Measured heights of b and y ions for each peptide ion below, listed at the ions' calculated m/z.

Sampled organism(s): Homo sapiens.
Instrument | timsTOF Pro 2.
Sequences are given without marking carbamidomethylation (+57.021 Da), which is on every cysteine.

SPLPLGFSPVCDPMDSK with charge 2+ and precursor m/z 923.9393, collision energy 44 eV
mz:799.435 ab:100 b8+
mz:712.403 ab:95 b7+
mz:298.176 ab:94 b3+
mz:508.313 ab:91 b5+
mz:1452.650 ab:87 y13+
mz:234.145 ab:85 y2+
mz:1282.544 ab:83 y11+
mz:1048.444 ab:80 y9+
mz:577.265 ab:77 y5+
mz:852.323 ab:76 y7+
mz:951.391 ab:76 y8+
mz:995.556 ab:71 b10+
mz:395.229 ab:67 b4+
mz:480.212 ab:67 y4+
mz:349.172 ab:65 y3+
mz:1135.476 ab:64 y10+
mz:1155.587 ab:44 b11+
mz:692.292 ab:43 y6+
mz:565.334 ab:39 b6+
mz:1339.566 ab:34 y12+
mz:1549.703 ab:19 y14+
mz:1613.734 ab:16 b15+
mz:1270.614 ab:8 b12+

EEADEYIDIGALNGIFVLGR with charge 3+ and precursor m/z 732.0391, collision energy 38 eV
mz:988.594 ab:100 y9+
mz:875.510 ab:76 y8+
mz:444.293 ab:57 y4+
mz:850.346 ab:52 b7+
mz:591.361 ab:51 y5+
mz:737.262 ab:50 b6+
mz:761.467 ab:43 y7+
mz:574.199 ab:43 b5+
mz:1116.652 ab:39 y11+
mz:965.373 ab:34 b8+
mz:704.445 ab:31 y6+
mz:1135.479 ab:24 b10+
mz:1206.516 ab:19 b11+

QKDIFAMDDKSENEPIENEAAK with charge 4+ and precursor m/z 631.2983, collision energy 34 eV
mz:436.230 ab:100 y8++
mz:910.404 ab:98 y16++
mz:532.273 ab:67 y5+
mz:289.187 ab:62 y3+
mz:774.399 ab:52 y7+
mz:661.315 ab:48 y6+
mz:1114.537 ab:37 y10+
mz:1000.495 ab:25 y9+
mz:871.452 ab:21 y8+
mz:1064.472 ab:5 b9+

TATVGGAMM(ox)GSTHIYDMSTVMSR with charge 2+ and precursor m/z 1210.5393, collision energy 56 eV
mz:558.288 ab:100 b7+
mz:893.386 ab:83 b10+
mz:926.407 ab:83 y8+
mz:811.380 ab:65 y7+
mz:1202.554 ab:60 y10+
mz:487.251 ab:38 b6+
mz:836.364 ab:36 b9+
mz:274.140 ab:9 b3+
mz:393.191 ab:9 y3+
mz:1331.608 ab:9 b14+
mz:1339.613 ab:9 y11+

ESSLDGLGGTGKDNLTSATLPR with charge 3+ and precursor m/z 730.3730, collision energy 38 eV
mz:744.394 ab:100 y15++
mz:644.373 ab:45 y6+
mz:608.338 ab:42 y11++
mz:745.420 ab:30 y7+
mz:557.341 ab:24 y5+
mz:715.884 ab:23 y14++
mz:829.447 ab:21 y17++
mz:609.286 ab:20 b13++
mz:987.019 ab:19 y20++
mz:886.961 ab:17 y18++
mz:304.114 ab:16 b3+
mz:385.256 ab:16 y3+
mz:636.849 ab:15 y12++
mz:800.936 ab:15 y16++
mz:1030.535 ab:15 y21++
mz:272.172 ab:15 y2+
mz:217.082 ab:14 b2+
mz:722.849 ab:13 b15++
mz:943.503 ab:12 y19++
mz:687.373 ab:12 y13++
mz:486.303 ab:11 y4+
mz:972.547 ab:11 y9+
mz:759.352 ab:10 b8+
mz:702.330 ab:10 b7+
mz:858.504 ab:10 y8+
mz:589.246 ab:9 b6+
mz:816.373 ab:9 b9+
mz:1430.760 ab:9 y14+
mz:917.421 ab:8 b10+
mz:417.198 ab:7 b4+
mz:532.225 ab:7 b5+
mz:959.474 ab:7 b20++
mz:1217.564 ab:6 b13+
mz:1087.574 ab:6 y10+
mz:1215.669 ab:6 y11+
mz:666.307 ab:5 b14++
mz:1272.691 ab:5 y12+
mz:1331.607 ab:3 b14+

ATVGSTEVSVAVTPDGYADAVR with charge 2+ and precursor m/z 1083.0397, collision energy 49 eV
mz:1064.501 ab:100 y10+
mz:832.405 ab:99 b9+
mz:646.304 ab:70 b7+
mz:694.352 ab:54 y6+
mz:1420.707 ab:53 y14+
mz:1202.626 ab:45 b13+
mz:745.373 ab:41 b8+
mz:531.289 ab:41 y5+
mz:1333.675 ab:41 y13+
mz:1002.510 ab:40 b11+
mz:751.373 ab:36 y7+
mz:931.473 ab:32 b10+
mz:460.251 ab:29 y4+
mz:1163.569 ab:29 y11+
mz:1234.606 ab:27 y12+
mz:1519.775 ab:26 y15+
mz:963.453 ab:17 y9+
mz:1101.579 ab:8 b12+

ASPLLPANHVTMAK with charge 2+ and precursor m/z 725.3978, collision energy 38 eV
mz:968.498 ab:100 y9+
mz:482.297 ab:47 b5+
mz:450.238 ab:45 y4+
mz:256.129 ab:38 b3+
mz:579.350 ab:34 b6+
mz:800.408 ab:26 y7+
mz:549.307 ab:23 y5+
mz:369.213 ab:18 b4+
mz:1081.582 ab:16 y10+
mz:871.445 ab:16 y8+
mz:686.365 ab:15 y6+
mz:1291.719 ab:15 y12+
mz:1194.666 ab:15 y11+
mz:1000.557 ab:9 b10+

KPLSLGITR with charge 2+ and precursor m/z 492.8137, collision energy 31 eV
mz:856.525 ab:100 y8+
mz:646.388 ab:79 y6+
mz:759.472 ab:48 y7+
mz:446.272 ab:34 y4+
mz:389.251 ab:19 y3+
mz:426.271 ab:18 b4+
mz:709.461 ab:18 b7+
mz:276.167 ab:17 y2+
mz:559.356 ab:17 y5+
mz:539.355 ab:11 b5+
mz:810.508 ab:2 b8+
mz:339.239 ab:2 b3+

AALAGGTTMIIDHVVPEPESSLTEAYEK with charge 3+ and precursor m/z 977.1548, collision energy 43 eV
mz:740.346 ab:100 y6+
mz:1337.649 ab:41 y25++
mz:853.430 ab:40 y7+
mz:626.821 ab:35 b13++
mz:774.381 ab:32 b9+
mz:256.166 ab:32 b3+
mz:789.880 ab:29 y14++
mz:676.356 ab:28 b14++
mz:907.944 ab:28 y16++
mz:1246.123 ab:27 b25++
mz:725.890 ab:27 b15++
mz:639.298 ab:26 y5+
mz:774.416 ab:26 b16++
mz:327.203 ab:23 b4+
mz:1273.620 ab:23 y23++
mz:1302.131 ab:23 y24++
mz:1245.109 ab:23 y22++
mz:965.457 ab:22 y17++
mz:995.501 ab:21 b20++
mz:1022.000 ab:21 y18++
mz:1027.494 ab:21 y9+
mz:1078.542 ab:21 y19++
mz:838.937 ab:20 b17++
mz:384.224 ab:20 b5+
mz:643.341 ab:19 b8+
mz:1394.192 ab:18 y26++
mz:510.256 ab:18 y4+
mz:1252.635 ab:17 b13+
mz:1194.586 ab:16 y21++
mz:439.219 ab:16 y3+
mz:542.293 ab:16 b7+
mz:1351.704 ab:15 b14+
mz:951.985 ab:14 b19++
mz:887.464 ab:13 b10+
mz:1479.685 ab:13 y13+
mz:1156.537 ab:12 y10+
mz:627.298 ab:10 y11++
mz:1253.590 ab:10 y11+
mz:1450.772 ab:9 b15+
mz:441.246 ab:6 b6+
mz:940.462 ab:6 y8+
mz:1000.550 ab:6 b11+
mz:1144.062 ab:2 y20++

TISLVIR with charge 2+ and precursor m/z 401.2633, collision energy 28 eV
mz:587.388 ab:100 y5+
mz:500.355 ab:20 y4+
mz:288.203 ab:18 y2+
mz:700.472 ab:10 y6+
mz:302.171 ab:10 b3+
mz:415.255 ab:9 b4+
mz:387.271 ab:6 y3+

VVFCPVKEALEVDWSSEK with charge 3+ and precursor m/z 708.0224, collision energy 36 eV
mz:808.912 ab:100 y14++
mz:850.394 ab:94 y7+
mz:450.219 ab:88 y4+
mz:888.927 ab:72 y15++
mz:636.299 ab:64 y5+
mz:702.364 ab:60 b6+
mz:710.851 ab:56 y12++
mz:979.437 ab:56 y8+
mz:363.187 ab:56 y3+
mz:751.326 ab:55 y6+
mz:962.461 ab:54 y16++
mz:1092.521 ab:53 y9+
mz:346.213 ab:50 b3+
mz:760.386 ab:47 y13++
mz:1011.996 ab:46 y17++
mz:1030.539 ab:37 b9+
mz:1420.695 ab:34 y12+
mz:830.459 ab:31 b7+
mz:636.836 ab:30 b11++
mz:1143.623 ab:17 b10+
mz:959.502 ab:15 b8+
mz:1292.600 ab:4 y11+